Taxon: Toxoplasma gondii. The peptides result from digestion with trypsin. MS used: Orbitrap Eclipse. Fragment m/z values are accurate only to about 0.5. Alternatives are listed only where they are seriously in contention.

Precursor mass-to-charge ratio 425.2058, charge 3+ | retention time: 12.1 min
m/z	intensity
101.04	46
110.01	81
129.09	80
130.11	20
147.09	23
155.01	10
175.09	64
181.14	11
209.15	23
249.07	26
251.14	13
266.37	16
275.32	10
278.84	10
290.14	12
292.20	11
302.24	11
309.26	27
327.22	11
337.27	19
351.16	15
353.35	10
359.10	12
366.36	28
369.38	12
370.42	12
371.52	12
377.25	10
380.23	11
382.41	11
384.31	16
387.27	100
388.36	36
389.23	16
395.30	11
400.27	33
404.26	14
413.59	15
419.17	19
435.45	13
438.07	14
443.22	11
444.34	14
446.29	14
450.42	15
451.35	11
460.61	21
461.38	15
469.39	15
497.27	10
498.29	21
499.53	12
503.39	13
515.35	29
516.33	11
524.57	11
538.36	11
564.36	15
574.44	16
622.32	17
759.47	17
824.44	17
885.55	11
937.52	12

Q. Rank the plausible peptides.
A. GAAHLGDHQPDR [confident, 99%]

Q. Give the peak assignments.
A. 175.09 (y1+) | 290.14 (y2+) | 387.27 (y3+) | 515.35 (y4+) | 384.31 (y6++) | 824.44 (y7+) | 937.52 (y8+) | 469.39 (y8++) | 129.09 (b2+) | 337.27 (b4+) | 622.32 (b7+) | 759.47 (b8+) | 380.23 (b8++) | 444.34 (b9++) | 497.27 (y4-H2O+) | 498.29 (y4-NH3+) | 435.45 (b9-H2O++) | 101.04 (a2+) | 309.26 (a4+) | 110.01 (immonium H) | 388.36 (y3+ isotope) | 516.33 (y4+ isotope)

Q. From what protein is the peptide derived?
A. Rhoptry neck protein RON8 (RON8, S8F1T4), residues 366 to 377.